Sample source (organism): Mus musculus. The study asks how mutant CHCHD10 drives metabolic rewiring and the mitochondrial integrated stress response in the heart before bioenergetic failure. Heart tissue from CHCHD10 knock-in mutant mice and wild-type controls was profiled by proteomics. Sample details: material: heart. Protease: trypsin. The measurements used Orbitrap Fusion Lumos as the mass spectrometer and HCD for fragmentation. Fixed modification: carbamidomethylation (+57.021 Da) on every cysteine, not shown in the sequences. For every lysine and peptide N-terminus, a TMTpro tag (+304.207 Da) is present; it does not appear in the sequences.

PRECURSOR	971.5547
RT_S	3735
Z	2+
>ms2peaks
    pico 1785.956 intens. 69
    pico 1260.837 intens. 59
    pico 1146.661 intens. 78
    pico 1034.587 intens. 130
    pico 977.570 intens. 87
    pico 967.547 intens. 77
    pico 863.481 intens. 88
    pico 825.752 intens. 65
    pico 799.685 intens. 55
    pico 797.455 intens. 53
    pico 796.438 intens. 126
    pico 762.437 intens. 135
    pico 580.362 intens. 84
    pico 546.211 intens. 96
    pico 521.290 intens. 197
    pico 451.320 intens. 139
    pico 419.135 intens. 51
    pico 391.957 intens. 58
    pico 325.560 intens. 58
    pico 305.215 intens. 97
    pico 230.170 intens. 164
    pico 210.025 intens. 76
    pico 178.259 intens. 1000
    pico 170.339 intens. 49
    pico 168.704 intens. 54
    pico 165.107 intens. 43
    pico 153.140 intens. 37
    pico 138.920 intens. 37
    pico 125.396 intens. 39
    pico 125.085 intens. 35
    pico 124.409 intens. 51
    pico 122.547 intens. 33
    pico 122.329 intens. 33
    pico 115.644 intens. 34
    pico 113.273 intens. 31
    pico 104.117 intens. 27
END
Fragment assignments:
mz,ion
451.320,y1 +K
580.362,y2 +E
796.438,y4 +SE
521.290,b2 +TD
762.437,b4 +LQ
863.481,b5 +T
1146.661,b8 +LGL
305.215,cleaved tag
Potential peptides:
1. TDLQTLGLSEEK: confident
Precursor error: +1.7 ppm
Share of listed intensity explained: 27%
Cleavages seen: 6 of 11
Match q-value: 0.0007
Protein: COMM domain-containing protein 7 (Commd7, Q8BG94)
Taxon: Mus musculus
Observed mass: 1941.095 Da
Order not fixed by the main ion series: T1-D2, L3-Q4, L6-L8, S9-E10